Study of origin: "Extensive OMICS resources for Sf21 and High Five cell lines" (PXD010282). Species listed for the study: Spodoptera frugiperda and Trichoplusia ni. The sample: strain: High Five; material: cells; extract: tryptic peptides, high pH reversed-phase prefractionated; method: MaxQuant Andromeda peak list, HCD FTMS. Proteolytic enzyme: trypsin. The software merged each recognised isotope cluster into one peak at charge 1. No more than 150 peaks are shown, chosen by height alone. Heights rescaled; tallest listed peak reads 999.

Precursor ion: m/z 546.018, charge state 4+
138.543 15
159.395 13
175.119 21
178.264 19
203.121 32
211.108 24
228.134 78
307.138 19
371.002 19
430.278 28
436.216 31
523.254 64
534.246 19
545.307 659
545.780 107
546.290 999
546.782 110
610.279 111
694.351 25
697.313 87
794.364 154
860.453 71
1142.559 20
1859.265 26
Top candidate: VQSPSTVHHVVSEPSSSSSSR - strong
Chemical formula: C89H145N29O35
Calculated monoisotopic mass: 2180.0458 Da
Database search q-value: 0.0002
Protein: Transmembrane and coiled-coil domains protein 2 isoform X1 (LOC113498096, A0A7E5VZP8)
Protein's organism: Trichoplusia ni
Neutral mass: 2180.043 Da
Order taken from the database: V1-Q2, S3-E13
Ions assigned:
m/z 175.119: y1
m/z 211.108: b2-NH3
m/z 228.134: b2
m/z 436.216: y4
m/z 523.254: y5
m/z 610.279: y6
m/z 694.351: b13^2
m/z 697.313: y7
m/z 794.364: y8